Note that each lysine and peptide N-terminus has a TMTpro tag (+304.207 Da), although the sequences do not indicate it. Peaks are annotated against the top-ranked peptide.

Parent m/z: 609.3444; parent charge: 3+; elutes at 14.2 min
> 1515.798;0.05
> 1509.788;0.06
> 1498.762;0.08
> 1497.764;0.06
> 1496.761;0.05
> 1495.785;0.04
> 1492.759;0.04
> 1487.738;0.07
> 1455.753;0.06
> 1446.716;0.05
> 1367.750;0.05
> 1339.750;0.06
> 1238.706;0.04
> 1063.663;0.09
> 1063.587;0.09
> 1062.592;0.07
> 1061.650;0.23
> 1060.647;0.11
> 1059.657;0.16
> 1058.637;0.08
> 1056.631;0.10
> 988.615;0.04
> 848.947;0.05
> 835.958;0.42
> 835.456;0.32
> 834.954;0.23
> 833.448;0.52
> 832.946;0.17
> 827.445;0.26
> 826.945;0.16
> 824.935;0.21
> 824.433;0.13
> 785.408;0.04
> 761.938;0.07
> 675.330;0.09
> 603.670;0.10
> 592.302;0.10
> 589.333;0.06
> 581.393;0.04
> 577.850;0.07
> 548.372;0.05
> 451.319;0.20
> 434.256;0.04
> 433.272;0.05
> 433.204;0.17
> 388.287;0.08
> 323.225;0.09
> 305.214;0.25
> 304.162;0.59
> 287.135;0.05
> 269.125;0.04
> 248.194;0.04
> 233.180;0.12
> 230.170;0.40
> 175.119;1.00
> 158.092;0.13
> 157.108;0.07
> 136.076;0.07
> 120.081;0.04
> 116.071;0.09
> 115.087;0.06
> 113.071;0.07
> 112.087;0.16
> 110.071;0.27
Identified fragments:
175.119 → y1 +R
304.162 → y2 +E
433.204 → y3 +E
675.330 → y5 +LE
434.256 → b1 +E
761.938 → b7++
157.108 → y1-H2O
158.092 → y1-NH3
287.135 → y2-NH3
603.670 → parent-NH3+++
112.087 → immonium R-NH3
305.214 → whole tag
Rank 1: ERKELEEER
Confidence: firm
Other candidates: none
Mods: only the fixed ones; Chemical formula: C65[13C]14H134N18[15N]4O26; Error: -4.2 ppm; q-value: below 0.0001; Source protein: Nuclear mitotic apparatus protein 1 (NUMA1, Q14980); Residues: 753-761; Organism: Homo sapiens; Neutral mass: 1825.011 Da; Residues whose order the peaks leave open: R2-E4, L5-E6

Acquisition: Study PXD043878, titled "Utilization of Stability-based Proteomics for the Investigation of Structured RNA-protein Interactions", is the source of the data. Source species: Homo sapiens. Conditions of this sample: strain: LNCaP; material: nuclear lysate. Cleavage enzyme: trypsin. Measured on Orbitrap Exploris 480 (HCD).